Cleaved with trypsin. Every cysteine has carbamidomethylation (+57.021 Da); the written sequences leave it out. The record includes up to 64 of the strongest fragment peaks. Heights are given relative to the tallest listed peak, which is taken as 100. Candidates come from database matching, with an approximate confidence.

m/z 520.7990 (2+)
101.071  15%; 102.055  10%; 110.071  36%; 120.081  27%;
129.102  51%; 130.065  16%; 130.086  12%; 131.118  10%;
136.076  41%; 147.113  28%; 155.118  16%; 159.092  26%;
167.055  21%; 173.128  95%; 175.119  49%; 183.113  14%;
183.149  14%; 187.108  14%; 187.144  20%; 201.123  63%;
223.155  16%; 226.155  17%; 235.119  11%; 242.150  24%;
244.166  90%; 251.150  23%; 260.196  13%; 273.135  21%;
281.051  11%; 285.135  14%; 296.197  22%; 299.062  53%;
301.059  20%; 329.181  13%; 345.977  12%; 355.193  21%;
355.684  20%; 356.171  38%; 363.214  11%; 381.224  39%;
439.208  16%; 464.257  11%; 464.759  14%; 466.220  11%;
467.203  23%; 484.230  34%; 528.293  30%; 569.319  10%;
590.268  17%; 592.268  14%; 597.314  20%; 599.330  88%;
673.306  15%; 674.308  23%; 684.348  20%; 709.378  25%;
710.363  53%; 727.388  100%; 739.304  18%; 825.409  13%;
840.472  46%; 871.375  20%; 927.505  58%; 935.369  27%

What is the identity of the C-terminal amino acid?
K = lysine.

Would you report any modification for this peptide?
No reportable modification.

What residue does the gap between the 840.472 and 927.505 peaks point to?
Spacing 87.033 -> serine (S), residue mass 87.032.

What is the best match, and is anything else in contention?
LSIQAFHPK
Reliability: 0.99
Other possibilities: -

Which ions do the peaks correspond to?
- y1, 147.113
- y2, 244.166
- y3, 381.224
- y4, 528.293
- y5, 599.330
- y6, 727.388
- y7, 840.472
- y8, 927.505
- y8^2+, 464.257
- b2, 201.123
- y1-H2O, 129.102
- y1-NH3, 130.086
- y2-H2O, 226.155
- y3-H2O, 363.214
- y6-NH3, 710.363
- y6-NH3^2+, 355.684
- b2-H2O, 183.113
- b3-H2O, 296.197
- a2, 173.128
- internal HP, 235.119
- internal IQ, 242.150
- internal FH, 285.135
- internal SIQ, 329.181
- internal AFH, 356.171
- internal QAFH, 484.230
- imm(Q), 101.071
- imm(H), 110.071
- imm(F), 120.081

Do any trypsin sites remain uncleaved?
Missed cleavages: none.